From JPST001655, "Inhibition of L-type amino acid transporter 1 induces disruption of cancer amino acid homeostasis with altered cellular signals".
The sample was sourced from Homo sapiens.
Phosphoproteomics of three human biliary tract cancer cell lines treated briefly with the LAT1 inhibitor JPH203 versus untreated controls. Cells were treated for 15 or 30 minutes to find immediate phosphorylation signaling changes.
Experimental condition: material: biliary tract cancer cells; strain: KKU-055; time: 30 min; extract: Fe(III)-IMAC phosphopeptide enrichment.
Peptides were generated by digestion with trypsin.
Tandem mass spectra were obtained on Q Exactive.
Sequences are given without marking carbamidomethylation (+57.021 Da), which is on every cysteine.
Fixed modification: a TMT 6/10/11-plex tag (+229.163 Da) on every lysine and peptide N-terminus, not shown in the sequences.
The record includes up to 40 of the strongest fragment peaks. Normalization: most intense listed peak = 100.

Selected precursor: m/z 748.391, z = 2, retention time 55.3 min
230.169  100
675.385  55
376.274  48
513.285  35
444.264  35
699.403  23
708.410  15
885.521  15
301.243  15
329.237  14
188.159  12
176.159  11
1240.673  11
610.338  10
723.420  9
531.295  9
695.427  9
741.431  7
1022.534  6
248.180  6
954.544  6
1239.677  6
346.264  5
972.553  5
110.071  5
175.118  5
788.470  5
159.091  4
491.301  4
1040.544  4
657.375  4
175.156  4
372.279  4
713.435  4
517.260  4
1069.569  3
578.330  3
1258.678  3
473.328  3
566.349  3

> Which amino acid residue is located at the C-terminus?
Lysine, written K.

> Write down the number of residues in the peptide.
Length: 9 residues.

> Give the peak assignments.
intact tag 230.169
a1 301.243
b1 329.237
y1 376.274
b2 444.264
y2 491.301
b3-H3PO4 513.285
y3 578.330
b4-H3PO4 610.338
y4-H2O 657.375
y4 675.385
precursor-H3PO4++ 699.403
b5-H3PO4 723.420
y5 788.470
y6 885.521
y7-H3PO4 954.544
b8-H3PO4 1022.534
y8-H3PO4 1069.569

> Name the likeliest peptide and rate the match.
VDS[Phospho]PLPSDK
Chance of being right: 0.99

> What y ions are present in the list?
y1, y2, y3, y4, y5 and y6.

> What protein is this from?
Transmembrane protein 115 (TMEM115, Q12893), residues 318 to 326.

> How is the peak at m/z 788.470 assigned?
The m/z 788.470 peak is y5, meaning the last 5 residues (LPSDK), charge 1+.